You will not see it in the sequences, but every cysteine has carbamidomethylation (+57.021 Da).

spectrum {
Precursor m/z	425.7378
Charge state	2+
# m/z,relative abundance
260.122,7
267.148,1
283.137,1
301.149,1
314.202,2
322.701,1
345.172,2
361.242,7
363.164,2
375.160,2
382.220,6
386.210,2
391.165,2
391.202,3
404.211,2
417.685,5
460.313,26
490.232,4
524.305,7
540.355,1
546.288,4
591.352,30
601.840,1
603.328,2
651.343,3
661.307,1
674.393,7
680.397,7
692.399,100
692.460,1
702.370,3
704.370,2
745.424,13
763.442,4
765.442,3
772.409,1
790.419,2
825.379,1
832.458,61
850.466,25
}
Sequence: SATMVK[+86.0368]K - 0.75; or SATMVKK[+86.0368] - 0.15
Measured neutral mass: 849.461 Da
Interpreted peaks for the leading candidate:
692.40,y5+
591.35,y4+
460.31,y3+
850.47,p+
745.42,y6-H2O+
260.12,b3+
361.24,y2+
674.39,y5-H2O+
382.22,y6++
763.44,y6+
490.23,b5+
704.37,b6+
391.17,b4+

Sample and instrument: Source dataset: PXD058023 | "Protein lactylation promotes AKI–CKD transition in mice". Species: Mus musculus. Proteins were cut into peptides with trypsin. Acquisition instrument: timsTOF Pro. Multiply charged fragments may be listed at their singly charged m/z, since the data were charge-deconvoluted.